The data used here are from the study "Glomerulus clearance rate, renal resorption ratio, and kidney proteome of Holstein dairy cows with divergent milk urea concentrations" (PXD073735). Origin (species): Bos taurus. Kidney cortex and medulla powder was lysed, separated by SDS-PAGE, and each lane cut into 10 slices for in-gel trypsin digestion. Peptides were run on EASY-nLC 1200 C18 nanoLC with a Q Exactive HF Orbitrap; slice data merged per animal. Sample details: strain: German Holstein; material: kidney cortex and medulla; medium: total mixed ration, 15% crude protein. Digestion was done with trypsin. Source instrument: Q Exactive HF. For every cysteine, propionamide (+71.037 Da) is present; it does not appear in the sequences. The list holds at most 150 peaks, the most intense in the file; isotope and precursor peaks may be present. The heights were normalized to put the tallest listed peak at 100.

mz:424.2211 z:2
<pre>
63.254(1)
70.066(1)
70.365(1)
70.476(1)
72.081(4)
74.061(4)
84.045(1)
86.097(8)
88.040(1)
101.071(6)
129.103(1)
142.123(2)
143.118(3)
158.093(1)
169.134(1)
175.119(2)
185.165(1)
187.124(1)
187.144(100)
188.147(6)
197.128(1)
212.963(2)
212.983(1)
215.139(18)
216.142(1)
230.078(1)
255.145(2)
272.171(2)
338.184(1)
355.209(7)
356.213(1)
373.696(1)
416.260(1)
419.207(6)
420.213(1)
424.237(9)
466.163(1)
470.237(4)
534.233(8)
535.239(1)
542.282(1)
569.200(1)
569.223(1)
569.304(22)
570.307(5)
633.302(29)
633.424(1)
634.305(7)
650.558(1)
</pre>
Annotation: 70.07 = imm(P) | 72.08 = imm(V) | 74.06 = a1+ | 86.10 = imm(L/I) | 88.04 = imm(D) | 158.09 = y1-NH3+ | 175.12 = y1+ | 187.14 = a2+ | 188.15 = a2+ 13C | 197.13 = b2-H2O+ | 215.14 = b2+ | 216.14 = b2+ 13C | 255.15 = y2-NH3+ | 272.17 = y2+ | 355.21 = y3-CH4SO+ | 356.21 = y3-CH4SO+ 13C | 373.70 = y6++ | 419.21 = y3+ | 420.21 = y3+ 13C | 470.24 = y4-CH4SO+ | 534.23 = y4+ | 535.24 = y4+ 13C | 569.30 = y5-CH4SO+ | 570.31 = y5-CH4SO+ 13C | 633.30 = y5+ | 634.31 = y5+ 13C
Peptide call: TIVDM[Oxidation]PR
Reliability: high
Mods: oxidation on M5
Molecular formula: C35H62N10O12S
Calculated mass: 846.4269 Da
Precursor mass error: +0.8 ppm
Share of listed intensity explained: 87%
Protein match: Low-density lipoprotein receptor-related protein 2 (LRP2, F1N6H1)
Location: 2183-2189
Taxon: Bos taurus
Observed mass: 846.428 Da
Residues whose order the peaks leave open: none